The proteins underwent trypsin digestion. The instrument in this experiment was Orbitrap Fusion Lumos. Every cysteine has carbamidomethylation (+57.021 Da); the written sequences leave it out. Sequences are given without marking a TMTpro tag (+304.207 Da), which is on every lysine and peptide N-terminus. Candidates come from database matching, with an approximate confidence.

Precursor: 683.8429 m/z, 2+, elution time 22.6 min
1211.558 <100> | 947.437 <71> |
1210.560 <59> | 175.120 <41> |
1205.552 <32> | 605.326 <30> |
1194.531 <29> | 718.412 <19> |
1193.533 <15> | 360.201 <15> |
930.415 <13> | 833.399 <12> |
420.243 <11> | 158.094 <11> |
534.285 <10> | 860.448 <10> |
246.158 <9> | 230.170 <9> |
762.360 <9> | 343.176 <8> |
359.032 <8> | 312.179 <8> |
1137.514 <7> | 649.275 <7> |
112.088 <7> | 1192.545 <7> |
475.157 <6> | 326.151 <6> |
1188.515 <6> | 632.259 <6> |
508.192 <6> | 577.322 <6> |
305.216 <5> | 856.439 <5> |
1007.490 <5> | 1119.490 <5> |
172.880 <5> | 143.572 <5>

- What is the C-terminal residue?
  Arginine (R)

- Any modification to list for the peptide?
  Negative.

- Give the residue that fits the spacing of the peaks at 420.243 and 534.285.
  The gap comes to 114.042. The residue that fits is asparagine (N), residue mass 114.043.

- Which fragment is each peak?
  947.437 is y8, 175.120 is y1, 605.326 is b3, 718.412 is b4, 360.201 is y3, 930.415 is y8-NH3, 833.399 is y7, 420.243 is b1, 158.094 is y1-NH3, 534.285 is b2, 246.158 is y2, 762.360 is y6, 343.176 is y3-NH3, 649.275 is y5, 112.088 is Imm-R-NH3, 577.322 is a3, 305.216 is intact tag, 1007.490 is b6

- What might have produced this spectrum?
  1. DNALCENAR | 99%

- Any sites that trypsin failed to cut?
  It has none.

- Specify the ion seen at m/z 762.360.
  Ion y6 is the peak at m/z 762.360: the last 6 residues (LCENAR), charge 1+.

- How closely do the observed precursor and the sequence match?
  That is an error of +5.9 ppm, since the calculated m/z is 683.8389.

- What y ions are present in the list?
  y1, y2, y3, y5, y6, y7 and y8.